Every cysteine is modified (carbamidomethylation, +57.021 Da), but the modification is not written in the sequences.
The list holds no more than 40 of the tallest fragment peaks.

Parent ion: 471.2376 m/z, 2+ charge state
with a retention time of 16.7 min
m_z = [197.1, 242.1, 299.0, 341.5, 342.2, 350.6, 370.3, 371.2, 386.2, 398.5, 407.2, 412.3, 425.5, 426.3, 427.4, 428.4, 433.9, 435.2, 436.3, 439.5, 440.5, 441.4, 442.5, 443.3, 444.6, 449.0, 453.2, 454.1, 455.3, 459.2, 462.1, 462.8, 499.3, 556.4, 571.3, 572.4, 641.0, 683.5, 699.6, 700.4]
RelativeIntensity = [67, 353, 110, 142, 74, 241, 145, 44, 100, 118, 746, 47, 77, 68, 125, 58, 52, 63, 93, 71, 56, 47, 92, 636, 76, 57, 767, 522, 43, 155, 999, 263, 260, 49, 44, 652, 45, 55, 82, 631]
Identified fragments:
mz,ion
242.1,b3
350.6,y6^2
370.3,b4
371.2,b4+i
386.2,y3
398.5,y7-H2O^2
407.2,y7^2
443.3,y4
462.1,prec-H2O^2
499.3,b5
556.4,b6
572.4,y5
700.4,y6
Call: GAIQEGSNR(+10)
Estimated probability: 99%
Chemical formula: C30[13C]6H62N10[15N]4O15
Error: +0.5 ppm
Matched intensity: 60%
Source protein: Pyruvate flavodoxin ferredoxin oxidoreductase, alpha subunit (porA, A0A0H3K8F3)
Taxon: Staphylococcus aureus
Precursor neutral mass: 940.461 Da

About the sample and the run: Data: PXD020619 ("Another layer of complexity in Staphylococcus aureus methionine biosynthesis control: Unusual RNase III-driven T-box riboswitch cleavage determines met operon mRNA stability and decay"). Material from Staphylococcus aureus subsp. aureus str. Newman was analysed. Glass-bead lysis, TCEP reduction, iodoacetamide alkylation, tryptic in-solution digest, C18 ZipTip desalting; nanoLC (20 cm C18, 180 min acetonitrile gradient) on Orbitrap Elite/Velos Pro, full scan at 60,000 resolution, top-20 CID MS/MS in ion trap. Proteins were proteolysed with trypsin. Spectra were acquired by CID fragmentation. MS2 resolution: low (0.5 m/z tolerance).